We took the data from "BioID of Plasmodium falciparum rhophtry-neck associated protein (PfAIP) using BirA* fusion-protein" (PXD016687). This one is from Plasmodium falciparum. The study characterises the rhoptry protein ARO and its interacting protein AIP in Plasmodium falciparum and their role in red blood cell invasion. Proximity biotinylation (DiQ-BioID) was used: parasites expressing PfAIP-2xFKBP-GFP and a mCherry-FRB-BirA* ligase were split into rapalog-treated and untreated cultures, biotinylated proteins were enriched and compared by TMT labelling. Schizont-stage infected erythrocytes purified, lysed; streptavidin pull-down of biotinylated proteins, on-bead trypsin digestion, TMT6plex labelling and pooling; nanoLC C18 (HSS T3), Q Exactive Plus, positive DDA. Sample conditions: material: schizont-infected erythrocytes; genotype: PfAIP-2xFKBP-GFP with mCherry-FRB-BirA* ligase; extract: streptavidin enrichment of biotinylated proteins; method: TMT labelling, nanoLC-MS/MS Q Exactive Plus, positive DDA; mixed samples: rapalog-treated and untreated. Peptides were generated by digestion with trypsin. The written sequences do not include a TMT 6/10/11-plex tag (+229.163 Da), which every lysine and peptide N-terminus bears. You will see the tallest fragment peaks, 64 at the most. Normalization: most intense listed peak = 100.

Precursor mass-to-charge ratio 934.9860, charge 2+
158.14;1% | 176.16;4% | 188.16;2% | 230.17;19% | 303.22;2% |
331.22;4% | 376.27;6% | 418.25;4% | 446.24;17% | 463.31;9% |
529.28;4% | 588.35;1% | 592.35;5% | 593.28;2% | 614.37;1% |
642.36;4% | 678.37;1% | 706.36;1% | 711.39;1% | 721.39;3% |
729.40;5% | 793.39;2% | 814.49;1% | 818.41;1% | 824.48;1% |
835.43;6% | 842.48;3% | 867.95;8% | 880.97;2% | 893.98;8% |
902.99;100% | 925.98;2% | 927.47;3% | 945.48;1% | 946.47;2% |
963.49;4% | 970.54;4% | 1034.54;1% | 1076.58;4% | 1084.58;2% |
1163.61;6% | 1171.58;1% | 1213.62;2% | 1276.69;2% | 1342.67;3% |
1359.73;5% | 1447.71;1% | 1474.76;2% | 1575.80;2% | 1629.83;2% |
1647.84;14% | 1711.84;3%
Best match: TDM[+15.9949]LSIQNEESK (weak) or TDM[+15.9949]LSLQNEESK (weak)
Mass alone cannot separate the I and L versions.
Neutral mass: 1867.957 Da
Ions assigned for the first candidate:
902.99: p-CH4SO^2+
230.17: cleaved tag
446.24: b2
463.31: y2
1163.61: y8
835.43: y5
376.27: y1
1359.73: y10-CH4SO
592.35: y3
729.40: b5-CH4SO
963.49: y6
529.28: b3-CH4SO
1076.58: y7
418.25: a2
331.22: b1
642.36: b4-CH4SO
970.54: b7-CH4SO
842.48: b6-CH4SO
721.39: y4
1342.67: b10-CH4SO
1276.69: y9
303.22: a1
1213.62: b9-CH4SO
593.28: b3
1474.76: y11-CH4SO
925.98: p-H2O^2+
946.47: y6-NH3
1084.58: b8-CH4SO
793.39: b5
706.36: b4
945.48: y6-H2O
1034.54: b7
678.37: a4
818.41: y5-NH3